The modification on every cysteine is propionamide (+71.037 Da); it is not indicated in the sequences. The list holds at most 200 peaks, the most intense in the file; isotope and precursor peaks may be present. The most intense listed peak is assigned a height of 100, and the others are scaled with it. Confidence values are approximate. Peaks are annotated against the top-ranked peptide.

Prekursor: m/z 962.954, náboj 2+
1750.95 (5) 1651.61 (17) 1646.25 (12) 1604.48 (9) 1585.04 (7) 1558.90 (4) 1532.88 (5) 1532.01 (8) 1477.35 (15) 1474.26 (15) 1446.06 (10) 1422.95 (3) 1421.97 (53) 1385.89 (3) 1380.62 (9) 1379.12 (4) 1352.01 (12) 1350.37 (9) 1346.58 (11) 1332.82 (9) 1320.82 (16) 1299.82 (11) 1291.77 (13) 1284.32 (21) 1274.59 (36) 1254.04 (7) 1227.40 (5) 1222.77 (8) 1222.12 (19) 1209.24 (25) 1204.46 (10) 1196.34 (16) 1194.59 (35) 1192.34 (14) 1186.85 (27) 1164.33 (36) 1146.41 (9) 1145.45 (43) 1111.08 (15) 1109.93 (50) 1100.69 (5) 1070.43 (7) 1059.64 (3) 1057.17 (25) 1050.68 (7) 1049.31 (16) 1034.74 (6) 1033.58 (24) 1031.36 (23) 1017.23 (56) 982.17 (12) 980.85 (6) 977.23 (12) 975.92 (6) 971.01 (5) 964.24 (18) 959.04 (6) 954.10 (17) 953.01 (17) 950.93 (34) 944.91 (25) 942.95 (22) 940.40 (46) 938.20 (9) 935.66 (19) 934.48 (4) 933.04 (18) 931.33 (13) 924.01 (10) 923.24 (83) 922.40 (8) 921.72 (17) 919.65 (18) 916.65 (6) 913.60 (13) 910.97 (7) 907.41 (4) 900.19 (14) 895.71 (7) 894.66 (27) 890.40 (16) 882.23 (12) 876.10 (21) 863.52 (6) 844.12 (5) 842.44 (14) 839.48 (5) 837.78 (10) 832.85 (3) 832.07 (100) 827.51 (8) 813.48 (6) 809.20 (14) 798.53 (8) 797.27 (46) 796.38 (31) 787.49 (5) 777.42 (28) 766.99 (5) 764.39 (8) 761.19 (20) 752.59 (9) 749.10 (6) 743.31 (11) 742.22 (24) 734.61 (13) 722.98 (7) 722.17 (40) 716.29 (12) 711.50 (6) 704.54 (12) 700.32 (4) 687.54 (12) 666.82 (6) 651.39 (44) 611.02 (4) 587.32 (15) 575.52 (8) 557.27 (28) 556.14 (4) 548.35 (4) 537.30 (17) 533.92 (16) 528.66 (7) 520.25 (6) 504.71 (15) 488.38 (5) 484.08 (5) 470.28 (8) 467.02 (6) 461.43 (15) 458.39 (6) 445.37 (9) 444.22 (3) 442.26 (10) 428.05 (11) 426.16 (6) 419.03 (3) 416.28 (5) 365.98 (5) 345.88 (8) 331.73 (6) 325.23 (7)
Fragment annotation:
651.39,y5
722.17,y6
921.72,y8
1164.33,y10
1421.97,y13
711.50,y13(2+)
796.38,y15(2+)
832.07,y16(2+)
761.19,b8
1274.59,b13
1750.95,b17
557.27,b6-H2O
954.10,precursor-H2O(2+)
722.98,y6 isotope
1422.95,y13 isotope
Candidate sequences:
* FDAAVAEGDQAKAEEAFR [99%]
Molecular formula: C83H125N23O30 | Explained intensity: 21% | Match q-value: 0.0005 | Source protein: Small ribosomal subunit protein bS20 (rpsT, A0A4P9CCE3) | Neutral mass: 1923.893 Da

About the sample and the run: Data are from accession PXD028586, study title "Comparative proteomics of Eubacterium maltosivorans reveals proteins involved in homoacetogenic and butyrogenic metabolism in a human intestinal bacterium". Species: Eubacterium maltosivorans. The sample: material: cells; time: late exponential phase. The proteins were cleaved with trypsin. Acquired on LTQ Orbitrap with CID. MS2 resolution: low (0.5 m/z tolerance).